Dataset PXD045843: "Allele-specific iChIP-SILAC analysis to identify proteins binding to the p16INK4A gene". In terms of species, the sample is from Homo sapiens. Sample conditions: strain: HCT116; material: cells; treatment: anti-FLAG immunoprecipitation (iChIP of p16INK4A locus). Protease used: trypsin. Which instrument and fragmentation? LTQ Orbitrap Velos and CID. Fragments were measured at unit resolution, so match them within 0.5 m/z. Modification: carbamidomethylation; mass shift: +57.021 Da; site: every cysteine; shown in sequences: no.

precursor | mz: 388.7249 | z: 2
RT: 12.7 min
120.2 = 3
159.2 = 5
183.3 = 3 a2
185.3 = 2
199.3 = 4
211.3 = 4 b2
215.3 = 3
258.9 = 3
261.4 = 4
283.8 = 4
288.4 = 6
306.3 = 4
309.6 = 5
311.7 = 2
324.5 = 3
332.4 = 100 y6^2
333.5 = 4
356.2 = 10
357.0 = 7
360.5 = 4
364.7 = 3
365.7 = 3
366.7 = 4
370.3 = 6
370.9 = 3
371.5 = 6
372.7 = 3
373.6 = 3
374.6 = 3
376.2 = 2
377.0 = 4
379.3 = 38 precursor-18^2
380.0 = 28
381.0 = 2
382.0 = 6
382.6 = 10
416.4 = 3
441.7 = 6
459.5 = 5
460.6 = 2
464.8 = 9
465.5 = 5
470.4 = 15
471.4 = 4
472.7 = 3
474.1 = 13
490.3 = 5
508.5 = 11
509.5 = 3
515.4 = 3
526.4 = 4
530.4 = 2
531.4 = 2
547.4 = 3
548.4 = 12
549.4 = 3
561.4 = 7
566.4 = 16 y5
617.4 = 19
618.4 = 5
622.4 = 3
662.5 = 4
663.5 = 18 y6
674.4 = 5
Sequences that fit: {"IPGPVCK[+6.0201]": "95%"}
Precursor mass error: -0.7 ppm
Matched intensity: 36%
Cleavages seen: 2 of 6
From protein: Ribosome biogenesis protein BRX1 homolog (BRIX1, Q8TDN6)
Position in protein: 47-53
Precursor neutral mass: 775.435 Da
Order taken from the database: G3-K7